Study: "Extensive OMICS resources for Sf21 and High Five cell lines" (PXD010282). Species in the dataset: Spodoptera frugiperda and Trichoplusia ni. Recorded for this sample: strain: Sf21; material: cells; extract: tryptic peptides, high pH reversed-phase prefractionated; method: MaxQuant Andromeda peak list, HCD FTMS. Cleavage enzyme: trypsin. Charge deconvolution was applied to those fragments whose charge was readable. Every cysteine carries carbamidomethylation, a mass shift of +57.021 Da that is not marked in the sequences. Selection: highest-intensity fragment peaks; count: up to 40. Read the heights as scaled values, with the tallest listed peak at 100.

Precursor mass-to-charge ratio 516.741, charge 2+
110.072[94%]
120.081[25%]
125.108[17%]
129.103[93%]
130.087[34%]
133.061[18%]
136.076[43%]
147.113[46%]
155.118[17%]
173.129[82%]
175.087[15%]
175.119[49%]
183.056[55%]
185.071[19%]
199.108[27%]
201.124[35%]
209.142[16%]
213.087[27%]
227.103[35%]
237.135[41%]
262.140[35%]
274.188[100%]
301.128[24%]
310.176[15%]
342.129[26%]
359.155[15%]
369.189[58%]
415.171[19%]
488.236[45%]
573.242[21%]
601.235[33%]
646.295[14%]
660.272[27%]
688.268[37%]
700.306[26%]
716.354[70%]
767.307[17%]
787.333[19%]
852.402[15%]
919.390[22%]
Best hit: LSDANYHVN (very high)
Calculated mass: 1031.4672 Da
Explained intensity: 29%
Measured neutral mass: 1031.467 Da
Peptide ends: one end was not made by the enzyme
Stretches of unproven order: D3-A4, N5-Y6, H7-V8
Peaks accounted for:
110.072[94%] <imm. H>
120.081[25%] <?>
125.108[17%] <?>
129.103[93%] <?>
130.087[34%] <?>
133.061[18%] <y1>
136.076[43%] <imm. Y>
147.113[46%] <?>
155.118[17%] <?>
173.129[82%] <a2>
175.087[15%] <?>
175.119[49%] <?>
183.056[55%] <?>
185.071[19%] <?>
199.108[27%] <?>
201.124[35%] <b2>
209.142[16%] <?>
213.087[27%] <?>
227.103[35%] <?>
237.135[41%] <?>
262.140[35%] <?>
274.188[100%] <?>
301.128[24%] <?>
310.176[15%] <?>
342.129[26%] <?>
359.155[15%] <?>
369.189[58%] <y3>
415.171[19%] <int. NYH>
488.236[45%] <?>
573.242[21%] <?>
601.235[33%] <?>
646.295[14%] <y5>
660.272[27%] <?>
688.268[37%] <?>
700.306[26%] <y6-NH3>
716.354[70%] <?>
767.307[17%] <?>
787.333[19%] <?>
852.402[15%] <?>
919.390[22%] <y8>